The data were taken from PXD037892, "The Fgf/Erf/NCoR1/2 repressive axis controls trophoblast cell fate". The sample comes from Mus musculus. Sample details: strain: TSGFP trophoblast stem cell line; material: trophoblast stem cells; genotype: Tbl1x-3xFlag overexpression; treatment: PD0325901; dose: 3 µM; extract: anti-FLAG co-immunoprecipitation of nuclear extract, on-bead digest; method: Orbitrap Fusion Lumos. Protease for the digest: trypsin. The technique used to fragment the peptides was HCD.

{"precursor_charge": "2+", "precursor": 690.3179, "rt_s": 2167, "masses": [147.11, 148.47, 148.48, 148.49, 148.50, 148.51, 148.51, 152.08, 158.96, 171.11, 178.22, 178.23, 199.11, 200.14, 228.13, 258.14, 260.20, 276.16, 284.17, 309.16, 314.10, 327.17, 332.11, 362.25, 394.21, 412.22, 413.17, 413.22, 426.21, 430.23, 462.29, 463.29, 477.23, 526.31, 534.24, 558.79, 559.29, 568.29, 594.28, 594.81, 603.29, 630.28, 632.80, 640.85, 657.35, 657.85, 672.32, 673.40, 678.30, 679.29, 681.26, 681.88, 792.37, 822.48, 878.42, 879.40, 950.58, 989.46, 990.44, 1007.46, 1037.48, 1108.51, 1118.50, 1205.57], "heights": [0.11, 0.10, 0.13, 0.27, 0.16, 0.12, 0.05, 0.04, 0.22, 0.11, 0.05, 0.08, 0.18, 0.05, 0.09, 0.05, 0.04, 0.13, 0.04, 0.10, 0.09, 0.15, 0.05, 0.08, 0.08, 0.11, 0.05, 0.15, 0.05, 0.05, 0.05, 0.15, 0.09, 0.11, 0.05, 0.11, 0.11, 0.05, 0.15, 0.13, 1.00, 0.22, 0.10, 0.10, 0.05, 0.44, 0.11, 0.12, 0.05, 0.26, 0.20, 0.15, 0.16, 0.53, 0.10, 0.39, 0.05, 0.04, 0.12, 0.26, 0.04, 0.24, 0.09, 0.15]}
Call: SSPTQSLSN[+0.9840]SNEK
Confidence: 75%
Not ruled out: SSPTQSLSNSN[+0.9840]EK (confidence 20%)
From protein: Proliferation marker protein Ki-67 (Mki67, E9PVX6); Location: 212-224
What each peak is for the leading candidate:
147.11 → y1
276.16 → y2
477.23 → y4
679.29 → y6
792.37 → y7
879.40 → y8
1007.46 → y9
1108.51 → y10
1205.57 → y11
603.29 → y11 2+
990.44 → b10
258.14 → y2-H2O
989.46 → y9-H2O
594.28 → y11-H2O 2+
309.16 → internal-PTQ-H2O
327.17 → internal-PTQ
430.23 → internal-TQSL